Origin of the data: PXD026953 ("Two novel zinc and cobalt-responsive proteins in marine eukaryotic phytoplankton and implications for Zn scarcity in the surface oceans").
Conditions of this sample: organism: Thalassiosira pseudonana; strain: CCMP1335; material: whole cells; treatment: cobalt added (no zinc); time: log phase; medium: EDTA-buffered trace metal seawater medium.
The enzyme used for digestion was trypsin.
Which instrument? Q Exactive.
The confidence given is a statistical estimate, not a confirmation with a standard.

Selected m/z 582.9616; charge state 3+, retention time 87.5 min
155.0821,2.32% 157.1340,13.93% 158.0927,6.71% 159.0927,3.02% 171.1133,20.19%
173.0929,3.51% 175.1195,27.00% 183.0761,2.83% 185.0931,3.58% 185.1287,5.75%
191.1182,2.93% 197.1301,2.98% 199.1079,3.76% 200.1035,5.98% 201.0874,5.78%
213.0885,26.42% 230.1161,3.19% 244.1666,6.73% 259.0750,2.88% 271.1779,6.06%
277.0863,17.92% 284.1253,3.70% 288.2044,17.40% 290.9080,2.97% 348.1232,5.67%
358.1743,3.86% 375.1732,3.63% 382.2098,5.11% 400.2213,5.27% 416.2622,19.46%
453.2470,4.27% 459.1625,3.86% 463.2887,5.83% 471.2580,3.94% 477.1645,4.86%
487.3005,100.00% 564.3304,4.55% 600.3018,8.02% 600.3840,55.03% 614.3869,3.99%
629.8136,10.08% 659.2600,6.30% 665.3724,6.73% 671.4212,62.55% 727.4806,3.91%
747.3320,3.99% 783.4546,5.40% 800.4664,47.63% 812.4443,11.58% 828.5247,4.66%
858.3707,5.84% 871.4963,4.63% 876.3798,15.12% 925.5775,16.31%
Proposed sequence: LGTQAEM(ox)EAEAIAQLR
Chance of being right: 99%
PTMs: oxidation on M7 | Formula: C72H123N21O27S | Calculated monoisotopic mass: 1745.8618 Da | Mass error: +0.7 ppm | Intensity explained: 80% | Bond coverage: 13 of 15 | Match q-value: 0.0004 | From protein: Uncharacterized protein (THAPSDRAFT_21749, B8BXS5) | Protein positions: 30-45 | Observed mass: 1745.863 Da | Order not shown by the fragments: L1-G2, T3-Q4
Ions assigned: y1 = 175.12 | y2 = 288.20 | y3 = 416.26 | y4 = 487.30 | y5 = 600.38 | y6 = 671.42 | y7 = 800.47 | y8 = 871.50 | b2 = 171.11 | b4 = 400.22 | b5 = 471.26 | b6 = 600.30 | b7 = 747.33 | b8 = 876.38 | y1-17 = 158.09 | y2-17 = 271.18 | y11-18^2 = 629.81 | b4-18 = 382.21 | b5-18 = 453.25 | b8-18 = 858.37 | a3 = 244.17 | int AI-28 = 157.13 | int AE-28 = 173.09 | int AE-18 = 183.08 | int AI = 185.13 | int QA = 200.10 | int AE = 201.09 | int TQ = 230.12 | int EM(ox)-18 = 259.08 | int EM(ox) = 277.09 | int AEM(ox) = 348.12 | int GTQA = 358.17 | int AEM(ox)E = 477.16